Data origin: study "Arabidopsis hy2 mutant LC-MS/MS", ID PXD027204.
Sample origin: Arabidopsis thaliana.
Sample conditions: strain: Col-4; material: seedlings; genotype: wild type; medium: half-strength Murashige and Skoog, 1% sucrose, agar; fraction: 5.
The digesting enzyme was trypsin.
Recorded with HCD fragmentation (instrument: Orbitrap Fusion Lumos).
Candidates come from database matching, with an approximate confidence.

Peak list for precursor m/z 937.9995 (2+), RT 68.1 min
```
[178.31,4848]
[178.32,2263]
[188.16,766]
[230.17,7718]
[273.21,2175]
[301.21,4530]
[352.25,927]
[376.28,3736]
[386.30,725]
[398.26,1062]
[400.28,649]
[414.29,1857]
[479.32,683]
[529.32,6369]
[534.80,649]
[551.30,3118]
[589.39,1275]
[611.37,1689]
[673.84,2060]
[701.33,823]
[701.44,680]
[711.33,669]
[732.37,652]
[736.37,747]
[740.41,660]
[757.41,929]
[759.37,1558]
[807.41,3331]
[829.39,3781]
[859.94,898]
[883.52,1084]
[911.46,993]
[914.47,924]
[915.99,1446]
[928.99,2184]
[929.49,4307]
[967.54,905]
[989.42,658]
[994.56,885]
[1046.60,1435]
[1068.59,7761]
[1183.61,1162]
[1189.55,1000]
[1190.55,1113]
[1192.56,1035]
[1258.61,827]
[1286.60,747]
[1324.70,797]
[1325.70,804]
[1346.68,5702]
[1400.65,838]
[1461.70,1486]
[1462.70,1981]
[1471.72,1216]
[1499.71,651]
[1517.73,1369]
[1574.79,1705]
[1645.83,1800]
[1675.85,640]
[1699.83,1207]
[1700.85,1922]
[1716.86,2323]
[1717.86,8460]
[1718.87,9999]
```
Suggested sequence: [TMT6plex]-ALDYDTLNENVK[TMT6plex] plus a sodium ion in place of a proton (+21.982 Da), site not determined
Estimated confidence: 0.90
Taxon: Arabidopsis thaliana; Observed mass: 1873.984 Da
Assigned peaks:
```
[178.31,4848] none
[178.32,2263] none
[188.16,766] none
[230.17,7718] tag ion
[273.21,2175] a(1)
[301.21,4530] b(1)
[352.25,927] none
[376.28,3736] y(1)
[386.30,725] a(2)
[398.26,1062] none
[400.28,649] none
[414.29,1857] b(2)
[479.32,683] none
[529.32,6369] b(3)
[534.80,649] y(7)(2+)
[551.30,3118] none
[589.39,1275] y(3)
[611.37,1689] none
[673.84,2060] y(9)(2+)
[701.33,823] none
[701.44,680] none
[711.33,669] none
[732.37,652] none
[736.37,747] none
[740.41,660] y(4)
[757.41,929] none
[759.37,1558] none
[807.41,3331] b(5)
[829.39,3781] none
[859.94,898] none
[883.52,1084] none
[911.46,993] none
[914.47,924] none
[915.99,1446] none
[928.99,2184] p-H2O(2+)
[929.49,4307] p-NH3(2+)
[967.54,905] y(6)
[989.42,658] none
[994.56,885] none
[1046.60,1435] none
[1068.59,7761] y(7)
[1183.61,1162] y(8)
[1189.55,1000] none
[1190.55,1113] none
[1192.56,1035] none
[1258.61,827] a(9)
[1286.60,747] b(9)
[1324.70,797] none
[1325.70,804] none
[1346.68,5702] y(9)
[1400.65,838] b(10)
[1461.70,1486] y(10)
[1462.70,1981] y(10) iso1
[1471.72,1216] a(11)
[1499.71,651] b(11)
[1517.73,1369] none
[1574.79,1705] y(11)
[1645.83,1800] none
[1675.85,640] none
[1699.83,1207] none
[1700.85,1922] none
[1716.86,2323] none
[1717.86,8460] none
[1718.87,9999] none
```